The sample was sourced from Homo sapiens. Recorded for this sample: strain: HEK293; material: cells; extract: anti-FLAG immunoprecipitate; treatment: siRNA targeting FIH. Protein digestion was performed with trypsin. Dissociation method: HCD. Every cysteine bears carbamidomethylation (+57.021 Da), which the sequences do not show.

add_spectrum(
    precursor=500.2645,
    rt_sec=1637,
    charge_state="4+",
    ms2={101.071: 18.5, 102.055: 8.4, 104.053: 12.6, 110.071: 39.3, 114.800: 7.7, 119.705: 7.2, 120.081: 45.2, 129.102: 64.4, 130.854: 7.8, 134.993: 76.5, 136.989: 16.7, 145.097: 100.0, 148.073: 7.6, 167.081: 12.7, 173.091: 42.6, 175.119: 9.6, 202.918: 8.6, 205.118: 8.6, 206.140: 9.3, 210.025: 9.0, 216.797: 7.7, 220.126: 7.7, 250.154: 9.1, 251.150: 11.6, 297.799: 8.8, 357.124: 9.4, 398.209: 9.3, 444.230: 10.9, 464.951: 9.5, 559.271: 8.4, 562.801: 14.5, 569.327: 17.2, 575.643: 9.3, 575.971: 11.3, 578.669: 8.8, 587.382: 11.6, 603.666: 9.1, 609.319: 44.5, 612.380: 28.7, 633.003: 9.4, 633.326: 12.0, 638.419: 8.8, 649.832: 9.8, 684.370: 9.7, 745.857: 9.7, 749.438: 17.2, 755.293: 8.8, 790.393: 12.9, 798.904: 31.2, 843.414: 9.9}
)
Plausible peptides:
#1 TATKNDTEFQLHIPVQR (confidence 0.99)
Modifications: none | Elemental formula: C87H140N26O28 | Monoisotopic mass: 1997.0330 Da | Backbone bonds with an ion: 10 of 16 | Source protein: Highly divergent homeobox (HDX, Q7Z353) | Neutral mass: 1997.029 Da
Fragment annotation: immonium Q = 101.071 | immonium E = 102.055 | immonium H = 110.071 | immonium F = 120.081 | a2 = 145.097 | b2 = 173.091 | y1 = 175.119 | y4^2 = 250.154 | int. LH = 251.150 | y9^2 = 569.327 | y14^3 = 575.643 | y15^3 = 609.319 | y5 = 612.380 | y16^3 = 633.003 | y11^2 = 684.370 | y6 = 749.438 | b14-17^2 = 790.393 | b14^2 = 798.904